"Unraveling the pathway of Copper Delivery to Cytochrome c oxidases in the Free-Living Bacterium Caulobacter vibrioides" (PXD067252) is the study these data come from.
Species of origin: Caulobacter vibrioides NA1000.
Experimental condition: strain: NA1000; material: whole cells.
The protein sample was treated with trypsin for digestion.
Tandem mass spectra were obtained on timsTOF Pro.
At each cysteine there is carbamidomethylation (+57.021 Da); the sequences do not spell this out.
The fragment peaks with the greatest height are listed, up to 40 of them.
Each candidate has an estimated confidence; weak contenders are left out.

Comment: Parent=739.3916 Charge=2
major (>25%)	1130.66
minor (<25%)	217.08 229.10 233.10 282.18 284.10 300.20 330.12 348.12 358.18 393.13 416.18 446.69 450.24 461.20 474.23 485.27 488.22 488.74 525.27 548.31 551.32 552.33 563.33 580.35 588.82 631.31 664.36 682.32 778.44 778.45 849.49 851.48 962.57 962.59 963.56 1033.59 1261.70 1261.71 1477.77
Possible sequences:
  SEMPALANLFGTVK, probability 99%
Matched intensity: 69% | Bond coverage: 7 of 13 | Residues whose order the peaks leave open: S1-E2, N8-L9, F10-K14
Ion assignments:
217.08	b2
282.18	int(PAL)
330.12	b3-H2O
348.12	b3
551.32	y5
580.35	int(PALANL)
682.32	b7-H2O
778.45	y7
849.49	y8
962.57	y9
963.56	y9 isotope
1033.59	y10
1130.66	y11
1261.70	y12
1477.77	prec